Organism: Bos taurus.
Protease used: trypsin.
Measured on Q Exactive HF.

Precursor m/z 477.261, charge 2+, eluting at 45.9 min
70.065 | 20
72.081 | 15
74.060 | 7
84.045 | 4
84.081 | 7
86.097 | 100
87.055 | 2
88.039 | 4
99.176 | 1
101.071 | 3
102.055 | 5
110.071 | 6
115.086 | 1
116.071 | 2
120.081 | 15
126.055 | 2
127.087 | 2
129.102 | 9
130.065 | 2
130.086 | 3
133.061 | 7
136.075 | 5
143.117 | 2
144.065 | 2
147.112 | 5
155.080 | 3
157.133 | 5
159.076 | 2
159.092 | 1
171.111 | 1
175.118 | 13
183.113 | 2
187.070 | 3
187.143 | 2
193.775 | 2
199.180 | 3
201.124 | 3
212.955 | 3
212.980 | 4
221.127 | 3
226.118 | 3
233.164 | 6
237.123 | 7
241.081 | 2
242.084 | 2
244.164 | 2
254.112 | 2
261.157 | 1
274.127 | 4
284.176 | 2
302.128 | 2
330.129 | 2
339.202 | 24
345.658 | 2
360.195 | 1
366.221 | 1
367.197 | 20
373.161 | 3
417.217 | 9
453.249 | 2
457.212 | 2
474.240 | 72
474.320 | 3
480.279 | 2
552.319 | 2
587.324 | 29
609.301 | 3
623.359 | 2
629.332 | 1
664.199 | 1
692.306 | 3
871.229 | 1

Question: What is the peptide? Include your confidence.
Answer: (pyro)-QAALLGGGQR [99%]

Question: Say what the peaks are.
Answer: 84.05: a1, 86.10: imm L/I, 101.07: imm Q, 143.12: internal LG-CO, 155.08: a2, 171.11: internal LG, 175.12: y1, 226.12: a3, 254.11: b3, 339.20: a4, 360.20: y3, 367.20: b4, 417.22: y4, 457.21: y5-NH3, 474.24: y5, 480.28: b5, 587.32: y6